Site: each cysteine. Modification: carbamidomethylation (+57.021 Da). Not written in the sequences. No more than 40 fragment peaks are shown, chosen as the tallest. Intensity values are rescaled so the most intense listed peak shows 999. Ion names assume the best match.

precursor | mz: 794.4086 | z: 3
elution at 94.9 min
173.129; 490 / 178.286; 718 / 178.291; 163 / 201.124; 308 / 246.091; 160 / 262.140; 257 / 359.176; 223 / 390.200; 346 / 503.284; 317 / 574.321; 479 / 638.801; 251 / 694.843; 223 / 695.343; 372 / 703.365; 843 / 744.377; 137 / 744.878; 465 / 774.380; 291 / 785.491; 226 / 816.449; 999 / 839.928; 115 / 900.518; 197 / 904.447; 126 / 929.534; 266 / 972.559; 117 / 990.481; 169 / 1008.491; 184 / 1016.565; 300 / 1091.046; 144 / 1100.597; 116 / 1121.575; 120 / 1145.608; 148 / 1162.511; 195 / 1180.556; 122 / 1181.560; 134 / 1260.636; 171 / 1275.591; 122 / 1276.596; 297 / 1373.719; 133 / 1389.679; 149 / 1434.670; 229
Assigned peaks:
- y2, 262.140
- y3, 390.200
- y4, 503.284
- y5, 574.321
- y6, 703.365
- y7, 816.449
- y8, 929.534
- y9, 1016.565
- y10, 1145.608
- y11, 1260.636
- y12, 1373.719
- y19++, 1091.046
- b2, 201.124
- b9, 1008.491
- b10, 1121.575
- b9-H2O, 990.481
- b13-H2O, 1434.670
- a2, 173.129
Top hit: TVTTFSELELDESLLEALQDK, confident
PTMs: none | Error: +6.0 ppm | Backbone bonds with an ion: 12 of 20 | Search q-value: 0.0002 | Source protein: ATP-dependent RNA helicase SrmB (srmB, P21507) | Position in protein: 2-22 | Organism: Escherichia coli | Precursor neutral mass: 2380.204 Da | Order not fixed by the main ion series: T1-V2, T3-E9, D20-K21

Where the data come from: The sample analysed here came from Escherichia coli. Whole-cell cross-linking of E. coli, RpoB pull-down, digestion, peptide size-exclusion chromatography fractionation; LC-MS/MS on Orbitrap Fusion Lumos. Sample details: fraction: peptide SEC fraction 7. Cleavage enzyme: trypsin. Instrument used: Orbitrap Fusion Lumos. Fragmentation used: HCD.